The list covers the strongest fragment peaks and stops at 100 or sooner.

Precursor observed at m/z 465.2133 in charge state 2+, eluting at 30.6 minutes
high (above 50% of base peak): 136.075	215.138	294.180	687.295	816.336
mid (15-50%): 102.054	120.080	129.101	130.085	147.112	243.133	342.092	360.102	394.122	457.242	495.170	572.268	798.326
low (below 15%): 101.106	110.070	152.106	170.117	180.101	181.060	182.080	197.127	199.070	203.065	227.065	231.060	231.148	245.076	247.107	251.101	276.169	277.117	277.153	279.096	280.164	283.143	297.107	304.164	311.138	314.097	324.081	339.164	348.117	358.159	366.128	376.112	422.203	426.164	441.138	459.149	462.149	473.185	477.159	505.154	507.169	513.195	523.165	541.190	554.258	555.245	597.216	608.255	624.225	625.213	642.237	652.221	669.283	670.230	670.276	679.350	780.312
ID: LEDDYFK - very high, 99%
Theoretical neutral mass: 928.4178 Da | Matched intensity: 88% | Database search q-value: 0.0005 | Protein: Citrate synthase (Fjoh_0367, A5FN11) | Protein's organism: Flavobacterium johnsoniae | Precursor neutral mass: 928.412 Da | Specificity: one end was not made by the enzyme | Order not shown by the fragments: none
Fragment assignments: 147.112: y1, 294.180: y2, 457.242: y3, 572.268: y4, 687.295: y5, 816.336: y6, 243.133: b2, 358.159: b3, 473.185: b4, 129.101: y1-H2O, 130.085: y1-NH3, 276.169: y2-H2O, 277.153: y2-NH3, 554.258: y4-H2O, 555.245: y4-NH3, 669.283: y5-H2O, 798.326: y6-H2O, 215.138: a2, 203.065: internal DD-CO, 227.065: internal ED-H2O, 231.060: internal DD, 245.076: internal ED, 251.101: internal DY-CO, 279.096: internal DY, 283.143: internal YF-CO, 311.138: internal YF, 342.092: internal EDD-H2O, 360.102: internal EDD, 394.122: internal DDY, 426.164: internal DYF, 523.165: internal EDDY, 541.190: internal DDYF, 101.106: imm K, 102.054: imm E, 120.080: imm F, 136.075: imm Y

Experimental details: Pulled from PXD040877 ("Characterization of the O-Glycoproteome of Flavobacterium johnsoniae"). organism=Flavobacterium johnsoniae UW101. Cells fractionated into membrane, soluble and culture fluid; SDS-PAGE, 12 gel bands excised, in-gel trypsin digestion; label-free LC-MS/MS on Orbitrap Fusion Lumos. Protein digestion was performed with trypsin. Instrument: Orbitrap Fusion Lumos.